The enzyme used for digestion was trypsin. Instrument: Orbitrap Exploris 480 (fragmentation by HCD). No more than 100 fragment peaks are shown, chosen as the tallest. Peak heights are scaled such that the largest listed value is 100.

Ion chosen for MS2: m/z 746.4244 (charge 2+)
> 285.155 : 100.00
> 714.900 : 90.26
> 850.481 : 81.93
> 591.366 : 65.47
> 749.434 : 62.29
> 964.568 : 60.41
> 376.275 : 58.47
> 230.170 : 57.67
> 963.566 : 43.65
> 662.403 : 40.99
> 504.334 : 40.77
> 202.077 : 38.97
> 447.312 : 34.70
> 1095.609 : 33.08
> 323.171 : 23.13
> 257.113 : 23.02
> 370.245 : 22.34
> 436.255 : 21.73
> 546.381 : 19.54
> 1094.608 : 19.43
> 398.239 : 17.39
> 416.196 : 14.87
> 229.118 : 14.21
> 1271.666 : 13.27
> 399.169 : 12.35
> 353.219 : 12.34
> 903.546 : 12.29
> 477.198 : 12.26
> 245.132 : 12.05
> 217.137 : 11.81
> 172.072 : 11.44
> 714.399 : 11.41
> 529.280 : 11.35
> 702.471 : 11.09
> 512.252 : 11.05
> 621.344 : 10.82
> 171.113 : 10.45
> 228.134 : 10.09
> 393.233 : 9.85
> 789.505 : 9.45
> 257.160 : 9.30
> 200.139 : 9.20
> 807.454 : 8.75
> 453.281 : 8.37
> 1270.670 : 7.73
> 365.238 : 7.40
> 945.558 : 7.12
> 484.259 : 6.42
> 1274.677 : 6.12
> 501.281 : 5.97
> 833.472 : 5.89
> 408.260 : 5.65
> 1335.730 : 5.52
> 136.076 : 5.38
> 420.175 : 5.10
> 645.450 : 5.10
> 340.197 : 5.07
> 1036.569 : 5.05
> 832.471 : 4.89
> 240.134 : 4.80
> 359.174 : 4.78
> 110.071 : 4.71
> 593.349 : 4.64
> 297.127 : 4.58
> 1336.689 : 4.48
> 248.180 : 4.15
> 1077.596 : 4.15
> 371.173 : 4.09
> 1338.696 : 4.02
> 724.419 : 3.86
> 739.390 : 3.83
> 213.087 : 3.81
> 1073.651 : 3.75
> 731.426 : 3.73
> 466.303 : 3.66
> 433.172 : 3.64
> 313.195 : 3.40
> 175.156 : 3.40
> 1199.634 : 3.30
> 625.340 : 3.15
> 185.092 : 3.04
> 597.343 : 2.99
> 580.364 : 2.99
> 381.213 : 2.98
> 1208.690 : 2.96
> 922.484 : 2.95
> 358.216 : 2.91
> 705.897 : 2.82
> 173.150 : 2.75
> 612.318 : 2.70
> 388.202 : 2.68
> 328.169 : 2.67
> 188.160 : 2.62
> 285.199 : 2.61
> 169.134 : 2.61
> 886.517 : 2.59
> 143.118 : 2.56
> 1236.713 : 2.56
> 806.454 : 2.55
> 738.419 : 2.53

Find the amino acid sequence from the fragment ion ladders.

Precursor at m/z 746.4244 and 2+, hence neutral mass 1490.834 Da.

Starting from water plus a proton (19.018), the y series reads from the C-terminus:
y1 376.275: +357.257 = K(+229.16)
y2 447.312: +71.037 = A
y3 504.334: +57.022 = G
y4 591.366: +87.032 = S
y5 662.403: +71.037 = A
y6 749.434: +87.031 = S
y7 850.481: +101.047 = T
y8 963.566: +113.085 = L/I
y9 1094.608: +131.042 = M
Difference between MH+ and the last y ion: 397.23 = a stretch that the mass alone does not identify

b series, read from the N-terminus, beginning at a proton (1.007):
b2 171.113: +170.106 = possibly A + V, or G + L/I (order not shown)
b3 285.155: +114.042 = N
b4 398.239: +113.084 = L/I
b5 529.280: +131.041 = M

What the steps support is {170.106}NLMLTSASGAK(+229.16); they leave the rest open. Each L may be isoleucine.

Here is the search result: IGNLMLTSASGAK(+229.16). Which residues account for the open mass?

The gap of 170.106 is IG, calculated 170.106.
Peptide mass: 1490.833 Da (calculated).

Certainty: 99%
Assignments:
  143.118 a2
  171.113 b2
  172.072 int GN
  200.139 int NL-CO
  217.137 int LM-CO
  228.134 int NL
  230.170 whole tag
  245.132 int LM
  257.160 a3
  285.155 b3
  358.216 int LML
  359.174 int NLM
  370.245 a4
  376.275 y1
  381.213 b4-NH3
  398.239 b4
  416.196 int GNLM
  447.312 y2
  504.334 y3
  512.252 b5-NH3
  529.280 b5
  591.366 y4
  625.340 b6-NH3
  662.403 y5
  731.426 y6-H2O
  749.434 y6
  832.471 y7-H2O
  850.481 y7
  945.558 y8-H2O
  963.566 y8
  1094.608 y9